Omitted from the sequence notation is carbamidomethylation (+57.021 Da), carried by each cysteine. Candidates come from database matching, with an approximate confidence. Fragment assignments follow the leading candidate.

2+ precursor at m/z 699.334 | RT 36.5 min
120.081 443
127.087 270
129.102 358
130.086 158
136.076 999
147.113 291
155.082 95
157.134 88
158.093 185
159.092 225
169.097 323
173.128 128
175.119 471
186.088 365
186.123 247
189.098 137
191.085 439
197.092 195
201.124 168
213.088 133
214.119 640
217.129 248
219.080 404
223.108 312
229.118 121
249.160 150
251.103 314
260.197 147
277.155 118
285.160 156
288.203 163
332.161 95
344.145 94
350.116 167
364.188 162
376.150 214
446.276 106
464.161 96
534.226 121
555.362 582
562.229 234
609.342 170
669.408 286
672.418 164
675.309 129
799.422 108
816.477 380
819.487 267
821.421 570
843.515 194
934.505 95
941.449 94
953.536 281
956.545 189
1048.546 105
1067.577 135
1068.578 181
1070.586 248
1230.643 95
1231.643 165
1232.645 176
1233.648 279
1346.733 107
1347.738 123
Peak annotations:
  136.076 Y immonium
  821.421 y6
  191.085 a2
  219.080 b2
  129.102 y1-18
  147.113 y1
  562.229 PDYW internal
  159.092 W immonium
  376.150 PDY internal
  609.342 y4
  130.086 y1-17
  260.197 y2
  446.276 y3
  1048.546 y8
  464.161 b4
  934.505 y7
  155.082 b2-64
Best candidate: M(+15.99)AMNIPDYWIK 0.98
Molecular formula: C64H96N14O17S2 | Monoisotopic mass: 1396.6519 Da | Neutral mass: 1396.653 Da | Residues whose order the peaks leave open: M1-A2, P6-D7

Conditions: Digest: trypsin. The peptide ions were fragmented by HCD; the mass spectrometer was Q Exactive HF.